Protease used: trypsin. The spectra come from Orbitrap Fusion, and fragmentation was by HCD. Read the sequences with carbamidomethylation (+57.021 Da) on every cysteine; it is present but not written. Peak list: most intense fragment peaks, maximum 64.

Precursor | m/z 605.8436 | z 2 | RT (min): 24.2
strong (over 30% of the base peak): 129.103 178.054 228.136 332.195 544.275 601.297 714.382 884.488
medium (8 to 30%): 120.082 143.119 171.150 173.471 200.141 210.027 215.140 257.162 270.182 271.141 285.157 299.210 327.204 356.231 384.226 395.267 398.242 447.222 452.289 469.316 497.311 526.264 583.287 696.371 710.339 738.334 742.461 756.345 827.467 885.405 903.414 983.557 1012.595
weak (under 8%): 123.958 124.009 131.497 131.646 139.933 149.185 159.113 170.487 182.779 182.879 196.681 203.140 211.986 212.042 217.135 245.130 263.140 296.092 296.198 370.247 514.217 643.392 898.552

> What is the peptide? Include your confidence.
GGIVGIIGPN(deam)GAGK, probability 99%

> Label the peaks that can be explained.
332.20 → y_4
447.22 → y_5
544.28 → y_6
601.30 → y_7
714.38 → y_8
827.47 → y_9
884.49 → y_10
983.56 → y_11
228.14 → b_3
327.20 → b_4
384.23 → b_5
497.31 → b_6
129.10 → y_1-H2O
257.16 → y_3-H2O
200.14 → a_3
299.21 → a_4
356.23 → a_5
469.32 → a_6
270.18 → internal-GIV

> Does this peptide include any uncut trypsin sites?
No site was missed.

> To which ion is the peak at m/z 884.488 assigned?
Identity of m/z 884.488: y_10 - the last 10 residues (GIIGPNGAGK), charge 1+.

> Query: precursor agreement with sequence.
m/z calculated: 605.8431. Resulting error: +0.8 ppm.

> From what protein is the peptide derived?
Energy-dependent translational throttle protein EttA (oleB, Q1Q5R4, Kuenenia stuttgartiensis), residues 354 to 367.